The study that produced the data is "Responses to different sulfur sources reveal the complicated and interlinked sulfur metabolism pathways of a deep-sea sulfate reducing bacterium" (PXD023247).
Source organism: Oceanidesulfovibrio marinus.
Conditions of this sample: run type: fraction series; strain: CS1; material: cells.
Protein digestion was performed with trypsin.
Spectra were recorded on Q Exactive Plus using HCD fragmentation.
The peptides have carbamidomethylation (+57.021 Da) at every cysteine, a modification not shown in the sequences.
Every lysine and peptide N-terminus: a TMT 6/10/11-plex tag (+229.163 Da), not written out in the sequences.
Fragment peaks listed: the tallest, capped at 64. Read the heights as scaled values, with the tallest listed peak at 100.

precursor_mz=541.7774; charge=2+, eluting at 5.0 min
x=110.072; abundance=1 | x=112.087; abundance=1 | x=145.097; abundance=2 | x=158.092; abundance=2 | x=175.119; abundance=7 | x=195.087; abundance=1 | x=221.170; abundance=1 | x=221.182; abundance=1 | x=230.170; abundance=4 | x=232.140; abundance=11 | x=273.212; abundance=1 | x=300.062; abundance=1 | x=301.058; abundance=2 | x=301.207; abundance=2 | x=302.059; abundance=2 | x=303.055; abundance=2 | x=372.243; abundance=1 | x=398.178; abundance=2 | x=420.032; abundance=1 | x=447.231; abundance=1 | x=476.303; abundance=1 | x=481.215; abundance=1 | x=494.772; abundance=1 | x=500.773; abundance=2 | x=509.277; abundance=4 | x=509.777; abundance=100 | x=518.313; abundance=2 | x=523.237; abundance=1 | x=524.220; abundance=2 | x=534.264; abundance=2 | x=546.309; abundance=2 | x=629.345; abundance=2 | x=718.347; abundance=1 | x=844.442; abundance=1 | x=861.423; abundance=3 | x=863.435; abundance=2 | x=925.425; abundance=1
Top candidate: AASSM(+15.99)SQR, 0.90
Modifications: oxidation on M5
Chemical formula: C39[13C]4H76N13[15N]O16S
Monoisotopic mass: 1081.5389 Da
Explained intensity: 72%
Source protein: Uncharacterized protein (DQK91_13835, A0A6P1ZE94)
Position in protein: 73-80
Species: Oceanidesulfovibrio marinus
Observed mass: 1081.540 Da
Order taken from the database: M5-Q7
Assigned peaks: 175.119 (y1), 301.207 (b1), 372.243 (b2), 546.309 (b4), 158.092 (y1-NH3), 718.347 (y7-CH4SO), 629.345 (b5-CH4SO), 844.442 (b7-CH4SO), 273.212 (a1), 518.313 (a4), 509.777 (precursor-CH4SO++), 112.087 (immonium R-NH3), 230.170 (whole tag)